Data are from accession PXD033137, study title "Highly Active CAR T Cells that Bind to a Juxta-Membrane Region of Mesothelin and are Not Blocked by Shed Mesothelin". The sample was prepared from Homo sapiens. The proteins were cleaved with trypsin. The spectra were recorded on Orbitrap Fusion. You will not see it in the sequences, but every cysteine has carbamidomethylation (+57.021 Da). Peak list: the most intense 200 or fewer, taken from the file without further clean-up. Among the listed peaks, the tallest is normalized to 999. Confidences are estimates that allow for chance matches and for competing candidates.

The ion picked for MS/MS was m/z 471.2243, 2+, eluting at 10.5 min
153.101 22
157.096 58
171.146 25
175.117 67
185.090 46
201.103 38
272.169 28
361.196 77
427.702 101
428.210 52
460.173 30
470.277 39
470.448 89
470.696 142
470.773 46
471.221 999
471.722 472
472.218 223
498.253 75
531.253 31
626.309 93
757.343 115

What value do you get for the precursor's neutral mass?
Multiplying (m/z − 1.00728) by 2 gives a neutral mass of 940.434 Da.

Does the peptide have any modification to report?
No modification to report.

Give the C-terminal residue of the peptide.
Arginine (R).

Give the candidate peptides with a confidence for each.
SPMQHWR - 0.99

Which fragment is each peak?
175.117 y1 +R, 361.196 y2 +W, 498.253 y3 +H, 626.309 y4 +Q, 757.343 y5 +M, 427.702 y6(2+) +P, 185.090 b2 +SP, 157.096 a2, 471.221 precursor(2+), 471.722 precursor(2+)+i

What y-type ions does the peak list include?
y1, y2, y3, y4, y5 and y6.